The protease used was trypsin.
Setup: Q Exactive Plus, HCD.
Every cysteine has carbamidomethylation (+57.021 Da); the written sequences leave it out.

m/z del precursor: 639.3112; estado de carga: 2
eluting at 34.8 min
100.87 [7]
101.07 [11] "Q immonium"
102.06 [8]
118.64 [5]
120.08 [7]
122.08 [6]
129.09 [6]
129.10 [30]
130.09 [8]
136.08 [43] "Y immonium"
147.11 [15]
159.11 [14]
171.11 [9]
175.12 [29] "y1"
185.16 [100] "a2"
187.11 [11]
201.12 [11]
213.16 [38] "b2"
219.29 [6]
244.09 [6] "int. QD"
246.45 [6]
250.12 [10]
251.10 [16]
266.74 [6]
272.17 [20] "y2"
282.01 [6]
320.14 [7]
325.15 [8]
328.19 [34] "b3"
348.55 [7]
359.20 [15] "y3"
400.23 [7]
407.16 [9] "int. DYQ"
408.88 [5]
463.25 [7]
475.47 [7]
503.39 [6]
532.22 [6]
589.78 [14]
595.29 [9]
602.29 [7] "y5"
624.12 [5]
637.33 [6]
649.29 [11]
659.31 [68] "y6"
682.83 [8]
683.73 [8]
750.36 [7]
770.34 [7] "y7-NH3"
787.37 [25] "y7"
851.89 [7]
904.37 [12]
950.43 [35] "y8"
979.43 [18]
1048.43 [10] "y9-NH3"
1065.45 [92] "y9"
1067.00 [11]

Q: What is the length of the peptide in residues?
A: It contains 11 residues.

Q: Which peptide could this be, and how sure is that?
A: LVDYQGQDSPR
How sure: near certain, 99%